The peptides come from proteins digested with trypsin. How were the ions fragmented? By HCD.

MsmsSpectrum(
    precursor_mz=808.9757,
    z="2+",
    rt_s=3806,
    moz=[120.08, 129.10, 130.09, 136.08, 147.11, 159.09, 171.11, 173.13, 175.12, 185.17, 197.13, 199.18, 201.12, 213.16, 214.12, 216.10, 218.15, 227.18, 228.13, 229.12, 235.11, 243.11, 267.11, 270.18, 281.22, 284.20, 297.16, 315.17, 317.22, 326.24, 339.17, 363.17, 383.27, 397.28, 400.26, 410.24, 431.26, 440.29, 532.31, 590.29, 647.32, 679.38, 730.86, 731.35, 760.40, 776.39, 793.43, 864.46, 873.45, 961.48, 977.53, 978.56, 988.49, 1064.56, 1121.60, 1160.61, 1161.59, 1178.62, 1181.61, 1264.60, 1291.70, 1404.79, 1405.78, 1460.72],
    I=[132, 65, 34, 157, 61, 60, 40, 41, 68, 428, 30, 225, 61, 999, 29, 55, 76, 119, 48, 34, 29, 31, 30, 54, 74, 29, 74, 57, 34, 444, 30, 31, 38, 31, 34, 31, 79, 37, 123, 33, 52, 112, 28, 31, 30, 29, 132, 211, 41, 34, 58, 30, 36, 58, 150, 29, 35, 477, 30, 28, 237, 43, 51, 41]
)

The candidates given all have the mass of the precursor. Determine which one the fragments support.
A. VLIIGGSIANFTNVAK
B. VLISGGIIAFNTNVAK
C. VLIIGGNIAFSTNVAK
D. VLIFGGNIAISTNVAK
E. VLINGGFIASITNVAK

Choose A, VLIIGGSIANFTNVAK.

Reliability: 99%
Fragment matches: imm. F = 120.08, y1-H2O = 129.10, y1-NH3 = 130.09, y1 = 147.11, internal-IG = 171.11, a2 = 185.17, internal-LI-CO = 199.18, y2-NH3 = 201.12, b2 = 213.16, internal-NV = 214.12, internal-TN = 216.10, y2 = 218.15, internal-LI = 227.18, internal-IGG = 228.13, internal-IIG = 284.20, internal-TNV-H2O = 297.16, internal-TNV = 315.17, y3 = 317.22, b3 = 326.24, internal-NFT = 363.17, internal-LIIG = 397.28, y4 = 431.26, y5 = 532.31, y6 = 679.38, y7-NH3 = 776.39, y7 = 793.43, y8 = 864.46, y9 = 977.53, y10 = 1064.56, y11 = 1121.60, y12-H2O = 1160.61, y12-NH3 = 1161.59, y12 = 1178.62, y13 = 1291.70, y14 = 1404.79, y14 isotope = 1405.78